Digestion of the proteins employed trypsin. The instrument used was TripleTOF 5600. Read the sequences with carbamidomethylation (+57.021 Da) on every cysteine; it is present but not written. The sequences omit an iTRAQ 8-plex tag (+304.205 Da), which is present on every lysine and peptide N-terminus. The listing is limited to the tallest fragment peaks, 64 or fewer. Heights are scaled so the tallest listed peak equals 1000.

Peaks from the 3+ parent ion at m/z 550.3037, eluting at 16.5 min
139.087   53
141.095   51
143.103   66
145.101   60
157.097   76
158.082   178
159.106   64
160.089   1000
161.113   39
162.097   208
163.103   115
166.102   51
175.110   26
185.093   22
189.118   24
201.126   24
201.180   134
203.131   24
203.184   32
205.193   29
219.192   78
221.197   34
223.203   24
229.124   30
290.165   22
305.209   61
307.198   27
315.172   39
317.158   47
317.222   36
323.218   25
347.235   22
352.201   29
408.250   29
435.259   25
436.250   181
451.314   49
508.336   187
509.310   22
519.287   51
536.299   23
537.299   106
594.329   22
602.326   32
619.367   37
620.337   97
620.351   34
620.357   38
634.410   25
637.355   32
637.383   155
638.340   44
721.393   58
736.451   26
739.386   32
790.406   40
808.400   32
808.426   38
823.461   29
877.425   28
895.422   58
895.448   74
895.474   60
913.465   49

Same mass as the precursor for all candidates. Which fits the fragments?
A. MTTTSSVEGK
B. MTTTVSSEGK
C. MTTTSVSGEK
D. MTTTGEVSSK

Answer A: MTTTSSVEGK. Matches (b and y ions) = 9 for A, 7 for B, 6 for C and 5 for D.

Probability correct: 0.99
Peak assignments:
ion	m/z
cleaved tag	305.209
a1	408.250
b1	436.250
y1	451.314
y2	508.336
a2	509.310
b2-H2O	519.287
b2	537.299
y3-H2O	619.367
b3-H2O	620.337
y3-NH3	620.357
y3	637.383
b3	638.340
b4-H2O	721.393
y4	736.451
b4	739.386
b5-H2O	808.426
y5	823.461
b6-H2O	895.448
b6	913.465